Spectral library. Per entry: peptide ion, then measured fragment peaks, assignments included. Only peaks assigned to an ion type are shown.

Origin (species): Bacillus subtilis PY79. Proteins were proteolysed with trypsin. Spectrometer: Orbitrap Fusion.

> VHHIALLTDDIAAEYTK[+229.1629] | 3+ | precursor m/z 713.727
102.055=9 [Imm-E]  110.072=29 [Imm-H]  136.076=35 [Imm-Y]
185.129=7 [IA internal]  201.088=6 [AE internal]  217.083=7 [TD internal]
230.171=81 [cleaved tag]  237.135=11 [b(2)+]  251.151=7 [HI internal]
322.189=5 [HIA internal]  332.110=17 [TDD internal]  356.184=5 [b(3)-H2O+]
374.195=30 [b(3)+]  376.277=100 [y(1)+]  392.747=5 [b(7)++]
443.271=5 [b(8)++]  445.195=7 [LTDD internal]  477.325=67 [y(2)+]
487.279=16 [b(4)+]  558.311=27 [b(5)+]  640.389=58 [y(3)+]
643.407=5 [a(6)+]  671.402=44 [b(6)+]  751.424=10 [y(4)-H2O+]
769.433=34 [y(4)+]  784.485=21 [b(7)+]  840.469=32 [y(5)+]
911.507=21 [y(6)+]  1000.560=10 [b(9)+]  1097.573=11 [b(10)-H2O+]
1115.587=49 [b(10)+]
Reliability: 0.99

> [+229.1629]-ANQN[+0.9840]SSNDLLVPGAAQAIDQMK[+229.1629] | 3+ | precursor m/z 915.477
155.082=13 [PG internal]  200.104=6 [AQ internal]  226.119=24 [PGA internal]
230.171=48 [cleaved tag]  271.141=4 [AAQ internal]  297.157=17 [PGAA internal]
301.208=5 [b(1)+]  317.110=4 [SND internal]  376.277=42 [y(1)+]
415.252=8 [b(2)+]  425.216=10 [PGAAQ internal]  496.253=11 [PGAAQA internal]
507.318=17 [y(2)+]  543.310=18 [b(3)+]  618.351=11 [y(3)-NH3+]
635.377=33 [y(3)+]  658.338=43 [b(4)+]  745.370=20 [b(5)+]
750.404=36 [y(4)+]  832.403=10 [b(6)+]  863.488=24 [y(5)+]
934.524=23 [y(6)+]  946.445=3 [b(7)+]  1043.457=8 [b(8)-H2O+]
1044.447=9 [b(8)-NH3+]  1045.563=4 [y(7)-NH3+]  1061.471=100 [b(8)+]
1062.586=6 [y(7)+]  1133.620=8 [y(8)+]  1157.533=5 [b(9)-NH3+]
1174.548=34 [b(9)+]  1259.643=4 [a(10)+]  1260.637=6 [a(10)+ isotope]
1261.670=6 [y(10)+]  1287.630=22 [b(10)+]  1341.706=4 [y(11)-NH3+]
1358.729=42 [y(11)+]  1386.700=5 [b(11)+]
Reliability: 0.99